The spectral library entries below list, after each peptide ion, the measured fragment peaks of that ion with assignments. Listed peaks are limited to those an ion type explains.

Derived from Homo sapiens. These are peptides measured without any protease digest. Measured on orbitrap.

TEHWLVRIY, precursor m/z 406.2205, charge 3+
```
	[136.076] 283 imm(Y)
	[159.092] 287 imm(W)
	[182.082] 57 y1+
	[203.103] 47 a2+
	[239.115] 48 internal-EH-CO
	[249.099] 305 internal-EH-H2O
	[256.178] 72 internal-VR
	[267.110] 290 internal-EH
	[295.166] 47 y2+
	[296.151] 68 internal-HW-CO
	[300.172] 41 internal-WL
	[324.148] 55 internal-HW
	[350.147] 134 b3-H2O+
	[368.157] 190 b3+
	[369.262] 94 internal-LVR
	[434.241] 86 y3-NH3+
	[435.178] 70 internal-EHW-H2O
	[451.268] 263 y3+
	[453.189] 103 internal-EHW
	[526.245] 27 a4+
	[536.227] 45 b4-H2O+
	[550.336] 679 y4+
	[554.237] 54 b4+
	[555.341] 99 internal-WLVR
	[663.421] 626 y5+
	[832.474] 26 y6-NH3+
	[849.500] 1000 y6+
	[986.559] 122 y7+
```
Reliability: confident

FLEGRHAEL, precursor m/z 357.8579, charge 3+
```
	[120.081] 1000 imm(F)
	[132.102] 132 y1+
	[233.166] 90 a2+
	[243.135] 139 y2-H2O+
	[343.173] 37 internal-EGR
	[451.231] 40 y4-H2O+
	[469.244] 54 y4+
	[480.233] 51 internal-EGRH
	[664.356] 87 y6-H2O+
	[682.364] 105 y6+
	[793.396] 131 b7-H2O+
	[811.409] 138 b7+
```
Reliability: confident

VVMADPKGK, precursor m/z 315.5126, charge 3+
```
	[129.103] 1000 y1-H2O+
	[130.087] 144 y1-NH3+
	[147.113] 149 y1+
	[171.150] 254 a2+
	[199.145] 113 b2+
	[204.135] 154 y2+
	[215.146] 229 y4++
	[318.113] 85 internal-MAD
	[332.231] 164 y3+
	[429.284] 502 y4+
	[544.308] 57 y5+
	[615.347] 184 y6+
	[746.384] 58 y7+
```
Reliability: confident